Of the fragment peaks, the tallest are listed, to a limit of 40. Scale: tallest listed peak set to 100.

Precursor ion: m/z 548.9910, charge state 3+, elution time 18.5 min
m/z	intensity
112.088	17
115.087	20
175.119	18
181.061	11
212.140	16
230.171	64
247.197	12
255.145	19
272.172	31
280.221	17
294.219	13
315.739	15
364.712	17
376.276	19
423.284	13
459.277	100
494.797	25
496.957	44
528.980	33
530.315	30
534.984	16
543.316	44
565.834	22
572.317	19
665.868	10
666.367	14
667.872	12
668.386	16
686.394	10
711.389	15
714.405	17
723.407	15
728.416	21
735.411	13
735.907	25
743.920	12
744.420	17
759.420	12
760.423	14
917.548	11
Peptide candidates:
1. (tmt)-K(tmt)AGSDAAASRPR	almost certain, 99%
Mods: a TMT 6/10/11-plex tag on the N-terminus and a TMT 6/10/11-plex tag on K1
Share of listed intensity explained: 51%
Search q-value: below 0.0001
Protein: Large ribosomal subunit protein eL6 (Rpl6, P47911)
Stretches of unproven order: A2-D5, S9-R10
Ions assigned:
112.088	imm. R-NH3
175.119	y1
230.171	tag ion
255.145	y2-NH3
272.172	y2
294.219	b1^2
364.712	y7^2
459.277	b5^2
494.797	b6^2
530.315	b7^2
543.316	parent-NH3^3
565.834	b8^2
711.389	y7-NH3
728.416	y7
917.548	b5

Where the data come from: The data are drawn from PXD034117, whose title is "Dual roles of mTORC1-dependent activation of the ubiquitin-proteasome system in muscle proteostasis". Sample: Mus musculus. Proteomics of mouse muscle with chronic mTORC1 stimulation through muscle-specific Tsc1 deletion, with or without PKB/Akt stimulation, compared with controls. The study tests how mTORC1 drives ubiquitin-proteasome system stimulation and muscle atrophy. Experimental condition: material: skeletal muscle. Peptides were produced with trypsin as the protease. Mass spectrometer: Q Exactive HF.